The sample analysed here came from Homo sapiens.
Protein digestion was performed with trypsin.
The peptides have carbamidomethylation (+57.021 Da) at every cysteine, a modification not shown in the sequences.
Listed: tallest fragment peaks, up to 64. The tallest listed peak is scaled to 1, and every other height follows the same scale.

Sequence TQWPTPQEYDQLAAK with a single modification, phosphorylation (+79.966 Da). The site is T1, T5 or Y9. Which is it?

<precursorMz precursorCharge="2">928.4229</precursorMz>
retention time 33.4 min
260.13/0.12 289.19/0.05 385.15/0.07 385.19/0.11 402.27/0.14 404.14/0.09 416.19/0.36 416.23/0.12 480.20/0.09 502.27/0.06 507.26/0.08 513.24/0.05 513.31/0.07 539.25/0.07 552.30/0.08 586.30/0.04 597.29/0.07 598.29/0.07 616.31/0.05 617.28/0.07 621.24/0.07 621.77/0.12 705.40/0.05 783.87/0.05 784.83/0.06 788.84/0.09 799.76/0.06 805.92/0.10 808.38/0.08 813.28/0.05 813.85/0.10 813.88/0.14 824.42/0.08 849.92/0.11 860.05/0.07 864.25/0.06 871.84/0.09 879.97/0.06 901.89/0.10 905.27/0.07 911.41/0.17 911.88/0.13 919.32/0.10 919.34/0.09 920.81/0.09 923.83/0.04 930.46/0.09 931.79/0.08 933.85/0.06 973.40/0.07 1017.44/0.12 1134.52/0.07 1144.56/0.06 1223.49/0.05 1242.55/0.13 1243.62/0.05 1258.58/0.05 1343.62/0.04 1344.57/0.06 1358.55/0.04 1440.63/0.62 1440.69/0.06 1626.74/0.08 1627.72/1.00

Localization to Y9 is in line with y10(2+) at 621.77, y8 at 1017.44 and y10 at 1242.55; localization to T5 is not. Ion evidence (b3 at 416.19, y10 at 1242.55 and y12 at 1440.63) fits Y9, not T1. The modified residue is Y9: TQWPTPQEY[Phospho]DQLAAK.

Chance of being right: 0.99
Ion assignments:
  289.19 y3
  402.27 y4
  1017.44 y8
  1242.55 y10
  621.77 y10(2+)
  1440.63 y12
  1626.74 y13
  813.85 y13(2+)
  416.19 b3
  513.24 b4
  513.31 y5-NH3